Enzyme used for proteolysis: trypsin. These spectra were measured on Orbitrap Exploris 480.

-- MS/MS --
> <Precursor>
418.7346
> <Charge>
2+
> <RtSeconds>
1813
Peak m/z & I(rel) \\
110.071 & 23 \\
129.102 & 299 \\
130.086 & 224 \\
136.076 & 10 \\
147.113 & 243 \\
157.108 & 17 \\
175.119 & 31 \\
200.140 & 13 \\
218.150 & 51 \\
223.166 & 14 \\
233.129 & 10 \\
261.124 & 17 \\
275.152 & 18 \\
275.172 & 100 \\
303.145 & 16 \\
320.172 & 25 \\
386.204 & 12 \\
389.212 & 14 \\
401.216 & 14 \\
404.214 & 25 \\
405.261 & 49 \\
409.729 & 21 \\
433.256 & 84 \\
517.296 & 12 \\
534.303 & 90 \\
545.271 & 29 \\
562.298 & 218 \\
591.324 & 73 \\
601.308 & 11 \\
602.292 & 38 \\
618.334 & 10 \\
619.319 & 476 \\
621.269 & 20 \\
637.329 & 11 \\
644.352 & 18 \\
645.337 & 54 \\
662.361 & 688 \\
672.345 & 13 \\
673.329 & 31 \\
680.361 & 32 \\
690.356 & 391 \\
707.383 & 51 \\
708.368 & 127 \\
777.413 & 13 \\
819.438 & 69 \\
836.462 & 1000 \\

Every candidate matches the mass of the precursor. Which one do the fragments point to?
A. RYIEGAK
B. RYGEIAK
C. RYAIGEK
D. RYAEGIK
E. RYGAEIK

Choose A, RYIEGAK. A count of matched b and y ions gives 11 for A, 7 for B, 5 for C, 5 for D and 5 for E.

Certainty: very high, 99%
Peak identities: 129.102 y1-H2O; 130.086 y1-NH3; 136.076 imm(Y); 147.113 y1; 200.140 y2-H2O; 218.150 y2; 275.172 y3; 303.145 b2-NH3; 320.172 b2; 386.204 y4-H2O; 404.214 y4; 405.261 a3; 409.729 precursor-H2O(2+); 433.256 b3; 517.296 y5; 534.303 a4; 545.271 b4-NH3; 562.298 b4; 591.324 a5; 601.308 b5-H2O; 602.292 b5-NH3; 619.319 b5; 662.361 a6; 672.345 b6-H2O; 673.329 b6-NH3; 680.361 y6; 690.356 b6; 836.462 precursor